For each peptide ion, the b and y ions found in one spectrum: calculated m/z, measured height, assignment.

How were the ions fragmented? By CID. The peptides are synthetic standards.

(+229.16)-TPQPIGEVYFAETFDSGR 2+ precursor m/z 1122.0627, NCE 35
319.172 = 7.00 y(3)
331.218 = 18.01 b(1)
434.199 = 3.00 y(4)
556.329 = 32.01 b(3)
581.268 = 5.00 y(5)
646.301 = 3.00 y(11) 2+
653.382 = 8.00 b(4)
682.315 = 25.00 y(6)
739.333 = 3.00 y(13) 2+
766.466 = 18.99 b(5)
795.875 = 4.00 y(14) 2+
811.358 = 10.00 y(7)
823.488 = 6.00 b(6)
844.402 = 24.00 y(15) 2+
882.395 = 21.00 y(8)
908.431 = 9.00 y(16) 2+
952.530 = 28.00 b(7)
956.957 = 35.01 y(17) 2+
1029.464 = 18.99 y(9)
1051.599 = 12.00 b(8)
1192.527 = 30.00 y(10)
1214.662 = 12.00 b(9)
1291.595 = 28.00 y(11)
1361.730 = 14.00 b(10)
1420.638 = 8.00 y(12)
1432.767 = 13.00 b(11)
1477.659 = 35.01 y(13)
1561.810 = 25.00 b(12)
1590.743 = 9.00 y(14)
1662.858 = 6.00 b(13)
1687.796 = 100.00 y(15)
1809.926 = 4.00 b(14)
1815.855 = 2.00 y(16)
1912.908 = 89.99 y(17)
1924.953 = 35.01 b(15)

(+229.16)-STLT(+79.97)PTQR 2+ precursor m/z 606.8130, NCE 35
175.119 = 1.00 y(1)
303.178 = 3.00 y(2)
317.202 = 2.00 b(1)
418.250 = 3.00 b(2)
501.278 = 100.00 y(4)
531.334 = 5.00 b(3)
712.348 = 2.00 b(4)
896.424 = 1.00 y(7)
1038.507 = 2.00 b(7)

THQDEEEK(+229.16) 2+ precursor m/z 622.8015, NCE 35
239.114 = 54.98 b(2)
367.172 = 22.00 b(3)
370.646 = 1.00 b(6) 2+
376.276 = 26.00 y(1)
482.199 = 17.00 b(4)
503.748 = 29.00 y(6) 2+
505.318 = 35.01 y(2)
572.278 = 60.01 y(7) 2+
611.242 = 15.00 b(5)
634.361 = 25.00 y(3)
740.285 = 15.00 b(6)
763.404 = 29.00 y(4)
869.327 = 14.00 b(7)
878.430 = 58.01 y(5)
1006.489 = 100.00 y(6)

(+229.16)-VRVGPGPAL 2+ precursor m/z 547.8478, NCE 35
203.139 = 1.03 y(2)
300.192 = 18.55 y(3)
321.218 = 5.15 b(4) 2+
329.239 = 8.25 b(1)
357.213 = 3.09 y(4)
369.745 = 7.21 b(5) 2+
383.732 = 1.03 y(8) 2+
398.256 = 26.81 b(6) 2+
446.782 = 49.49 b(7) 2+
454.266 = 24.74 y(5)
482.301 = 100.00 b(8) 2+
485.340 = 13.40 b(2)
511.287 = 13.40 y(6)
584.408 = 7.21 b(3)
610.356 = 4.12 y(7)
641.430 = 16.49 b(4)
738.482 = 1.03 b(5)
766.457 = 17.53 y(8)
795.504 = 16.49 b(6)
963.594 = 4.12 b(8)

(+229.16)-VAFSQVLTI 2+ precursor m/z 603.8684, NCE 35
233.150 = 41.17 y(2)
346.234 = 11.76 y(3)
547.344 = 17.64 b(3)
762.435 = 17.64 b(5)
861.503 = 47.06 b(6)
974.587 = 100.00 b(7)

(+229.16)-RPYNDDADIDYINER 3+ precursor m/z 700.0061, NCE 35
304.162 = 3.00 y(2)
380.719 = 4.00 b(4) 2+
386.271 = 3.00 b(1)
418.204 = 3.00 y(3)
438.232 = 64.01 b(5) 2+
495.746 = 87.01 b(6) 2+
519.249 = 1.00 y(8) 2+
531.289 = 11.00 y(4)
554.767 = 1.00 y(9) 2+
588.778 = 100.00 b(8) 2+
612.281 = 1.00 y(10) 2+
645.320 = 9.00 b(9) 2+
646.387 = 6.00 b(3)
669.794 = 5.00 y(11) 2+
702.833 = 4.00 b(10) 2+
784.365 = 15.00 b(11) 2+
808.347 = 1.00 y(13) 2+
809.379 = 17.00 y(6)
840.907 = 9.00 b(12) 2+
856.874 = 2.00 y(14) 2+
875.457 = 2.00 b(5)
897.928 = 11.00 b(13) 2+
922.463 = 24.00 y(7)
962.450 = 14.00 b(14) 2+
990.484 = 2.00 b(6)
1037.490 = 6.00 y(8)
1108.527 = 18.01 y(9)
1176.548 = 2.00 b(8)
1223.554 = 16.00 y(10)
1404.659 = 1.00 b(10)

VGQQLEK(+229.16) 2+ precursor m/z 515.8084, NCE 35
157.097 = 8.33 b(2)
285.156 = 16.66 b(3)
376.276 = 66.65 y(1)
413.214 = 16.66 b(4)
437.763 = 41.67 y(5) 2+
466.274 = 8.33 y(6) 2+
505.318 = 100.00 y(2)
526.298 = 16.66 b(5)
618.402 = 41.67 y(3)
655.341 = 16.66 b(6)
746.461 = 25.00 y(4)

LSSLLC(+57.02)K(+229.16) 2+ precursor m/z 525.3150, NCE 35
201.123 = 3.00 b(2)
288.155 = 4.00 b(3)
376.276 = 35.01 y(1)
381.741 = 4.00 y(4) 2+
401.239 = 18.01 b(4)
425.257 = 16.00 y(5) 2+
468.773 = 11.00 y(6) 2+
514.324 = 26.00 b(5)
536.306 = 100.00 y(2)
649.390 = 33.01 y(3)
674.354 = 9.00 b(6)
762.474 = 4.00 y(4)
849.507 = 3.00 y(5)